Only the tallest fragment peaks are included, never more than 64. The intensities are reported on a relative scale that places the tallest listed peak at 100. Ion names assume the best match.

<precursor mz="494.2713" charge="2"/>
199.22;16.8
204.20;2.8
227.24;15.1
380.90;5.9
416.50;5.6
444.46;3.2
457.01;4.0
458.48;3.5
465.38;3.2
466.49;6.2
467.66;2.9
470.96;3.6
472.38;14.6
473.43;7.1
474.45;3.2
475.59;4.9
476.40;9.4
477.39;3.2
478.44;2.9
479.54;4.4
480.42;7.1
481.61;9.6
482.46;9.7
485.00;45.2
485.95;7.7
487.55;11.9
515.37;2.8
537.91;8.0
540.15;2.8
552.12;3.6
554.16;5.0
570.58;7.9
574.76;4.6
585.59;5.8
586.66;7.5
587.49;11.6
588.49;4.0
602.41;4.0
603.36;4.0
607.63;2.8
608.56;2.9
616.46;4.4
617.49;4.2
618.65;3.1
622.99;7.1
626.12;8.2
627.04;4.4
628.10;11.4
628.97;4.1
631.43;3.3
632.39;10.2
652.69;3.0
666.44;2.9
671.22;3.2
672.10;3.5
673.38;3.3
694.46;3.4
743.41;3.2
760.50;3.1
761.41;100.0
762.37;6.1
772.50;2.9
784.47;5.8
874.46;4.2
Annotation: a2 = 199.22, b2 = 227.24, prec-H2O++ = 485.00, y5 = 632.39, y6-H2O = 743.41, y6 = 761.41, y6 isotope = 762.37, y7 = 874.46
Top candidate: LLEELQDK (45%); IIEEEAVGK (15%); something else (40%)
The evidence is split between these peptides.

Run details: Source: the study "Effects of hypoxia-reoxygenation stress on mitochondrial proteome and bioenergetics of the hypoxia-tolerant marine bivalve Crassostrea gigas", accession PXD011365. The sample was taken from Magallana gigas. Sample details: material: gill mitochondria; extract: phosphoprotein-enriched mitochondrial proteins. Digested with trypsin. Fragment masses are of low resolution, good to about 0.5 m/z.